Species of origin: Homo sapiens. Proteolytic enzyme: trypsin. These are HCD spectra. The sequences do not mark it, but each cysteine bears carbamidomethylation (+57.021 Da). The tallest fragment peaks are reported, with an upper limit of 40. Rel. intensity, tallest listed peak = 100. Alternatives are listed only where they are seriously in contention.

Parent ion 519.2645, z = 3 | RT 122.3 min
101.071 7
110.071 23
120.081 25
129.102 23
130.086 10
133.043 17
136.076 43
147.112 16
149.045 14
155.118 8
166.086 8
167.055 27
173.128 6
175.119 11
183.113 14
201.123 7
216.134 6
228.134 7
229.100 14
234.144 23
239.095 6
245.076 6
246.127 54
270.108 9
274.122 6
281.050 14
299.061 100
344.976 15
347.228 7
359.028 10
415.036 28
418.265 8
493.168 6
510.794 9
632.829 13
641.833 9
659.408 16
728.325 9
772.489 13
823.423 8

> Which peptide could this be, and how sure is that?
CLEDEHLLQAISK, firm

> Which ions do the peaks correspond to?
246.127 -> a2+, 110.071 -> imm(H), 234.144 -> y2+, 129.102 -> y1-H2O+, 133.043 -> a1+, 147.112 -> y1+, 659.408 -> y6+, 772.489 -> y7+, 632.829 -> y11-H2O++, 130.086 -> y1-NH3+, 510.794 -> y9-H2O++, 641.833 -> y11++, 418.265 -> y4+, 201.123 -> y4-NH3++, 101.071 -> imm(Q), 347.228 -> y3+, 216.134 -> y2-H2O+, 274.122 -> b2+

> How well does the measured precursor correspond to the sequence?
Taking 519.2643 as the calculated m/z, the error equals +0.3 ppm.